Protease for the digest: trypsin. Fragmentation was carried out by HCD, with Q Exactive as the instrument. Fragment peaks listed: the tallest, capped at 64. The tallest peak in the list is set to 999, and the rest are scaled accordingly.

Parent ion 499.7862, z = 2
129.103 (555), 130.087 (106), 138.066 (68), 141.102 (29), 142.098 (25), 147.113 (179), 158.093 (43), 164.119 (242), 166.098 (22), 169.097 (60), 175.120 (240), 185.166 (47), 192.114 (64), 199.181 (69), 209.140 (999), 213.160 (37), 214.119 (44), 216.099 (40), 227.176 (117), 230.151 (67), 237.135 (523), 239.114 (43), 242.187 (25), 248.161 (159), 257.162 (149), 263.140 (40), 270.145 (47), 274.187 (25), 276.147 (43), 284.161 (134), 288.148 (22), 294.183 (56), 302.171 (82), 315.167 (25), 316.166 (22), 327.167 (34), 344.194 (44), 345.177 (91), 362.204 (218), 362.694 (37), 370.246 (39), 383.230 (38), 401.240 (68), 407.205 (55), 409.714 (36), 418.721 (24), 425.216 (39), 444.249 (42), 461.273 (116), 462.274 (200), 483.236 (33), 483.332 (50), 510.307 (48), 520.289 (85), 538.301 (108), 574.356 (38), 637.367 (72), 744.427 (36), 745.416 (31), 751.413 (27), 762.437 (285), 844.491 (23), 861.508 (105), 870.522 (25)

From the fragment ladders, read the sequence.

The 2+ precursor at m/z 499.7862 corresponds to a neutral mass of 997.558 Da.

Here is the y series, read from the C-terminus and starting from water plus a proton (19.018):
y1 147.113: +128.095 = K
y2 248.161: +101.048 = T
y3 362.204: +114.043 = N
y4 461.273: +99.069 = V
y5 574.356: +113.083 = L/I
y7 762.437: +188.081 = a gap that fits G + M, or S + T (order open)
y8 861.508: +99.071 = V
Delta (MH+ - last y): 137.06 = H

b ions, from the N-terminus, starting at a proton (1.007):
b2 237.135: +236.128 = a gap that fits H + V (order open)
b4 425.216: +188.081 = a gap that fits G + M, or S + T (order open)
b5 538.301: +113.085 = L/I
b6 637.367: +99.066 = V
b7 751.413: +114.046 = N
Going from the last b ion to the whole peptide (MH+ minus water): 229.14 = a gap that fits K + T (order open)

Sequence with mass gaps: HV[188.081]LVNTK. L is written for L/I.

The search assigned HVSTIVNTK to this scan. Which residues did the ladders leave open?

Gap 188.081 -> ST (188.080)
The peptide's calculated mass is 997.556 Da.

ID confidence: almost certain, 99%
Ion assignments:
129.103 y1-H2O
130.087 y1-NH3
147.113 y1
185.166 int. IV-CO
209.140 a2
213.160 int. IV
214.119 int. VN
216.099 int. NT
230.151 y2-H2O
237.135 b2
248.161 y2
284.161 int. STI-H2O
302.171 int. STI
315.167 int. VNT
344.194 y3-H2O
345.177 y3-NH3
362.204 y3
401.240 int. VSTI
407.205 b4-H2O
425.216 b4
444.249 y4-NH3
461.273 y4
510.307 a5
520.289 b5-H2O
538.301 b5
574.356 y5
637.367 b6
744.427 y7-H2O
745.416 y7-NH3
751.413 b7
762.437 y7
861.508 y8